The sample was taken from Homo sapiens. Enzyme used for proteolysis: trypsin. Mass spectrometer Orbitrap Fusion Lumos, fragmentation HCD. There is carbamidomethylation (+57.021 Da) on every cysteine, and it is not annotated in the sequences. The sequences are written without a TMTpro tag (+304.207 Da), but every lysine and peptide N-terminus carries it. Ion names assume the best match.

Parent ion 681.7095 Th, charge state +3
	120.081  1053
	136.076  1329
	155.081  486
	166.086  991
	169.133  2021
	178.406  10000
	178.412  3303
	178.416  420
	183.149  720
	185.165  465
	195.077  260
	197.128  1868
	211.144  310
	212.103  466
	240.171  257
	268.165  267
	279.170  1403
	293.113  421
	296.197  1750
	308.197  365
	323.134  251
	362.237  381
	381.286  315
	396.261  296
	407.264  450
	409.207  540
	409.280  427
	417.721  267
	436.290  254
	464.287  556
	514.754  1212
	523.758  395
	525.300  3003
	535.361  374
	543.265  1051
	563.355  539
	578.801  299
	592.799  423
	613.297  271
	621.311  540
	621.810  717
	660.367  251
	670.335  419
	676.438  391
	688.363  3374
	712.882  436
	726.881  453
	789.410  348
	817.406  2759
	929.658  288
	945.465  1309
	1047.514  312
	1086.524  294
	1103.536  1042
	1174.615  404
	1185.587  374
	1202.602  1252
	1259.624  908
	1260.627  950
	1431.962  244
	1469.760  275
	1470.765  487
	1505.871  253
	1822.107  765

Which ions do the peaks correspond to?
b3+ 688.36
b2+ 525.30
b4+ 817.41
int(PVV) 296.20
y2+ 279.17
imm(Y) 136.08
b5+ 945.47
b8+ 1202.60
imm(F) 120.08
b7+ 1103.54
y1+ 166.09
b9+ M+1 1260.63
b9+ 1259.62
b11+ M+1 1470.77
int(PLPV) 407.26
int(LPVV) 409.28
a8+ 1174.62
b1+ 362.24
int(PLP) 308.20
a4+ 789.41
b11+ 1469.76
int(GPL) 268.17
a3+ 660.37

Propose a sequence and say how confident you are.
GYYEQTGVGPLPVVLF - firm, 99%

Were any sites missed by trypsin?
No, none.

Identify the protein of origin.
UDP-glucose:glycoprotein glucosyltransferase 1 (UGGT1, Q9NYU2), residues 621 to 636.

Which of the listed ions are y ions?
y1 and y2.

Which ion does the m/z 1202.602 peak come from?
The peak at m/z 1202.602 belongs to b8+, i.e. the first 8 residues (GYYEQTGV), charge 1+.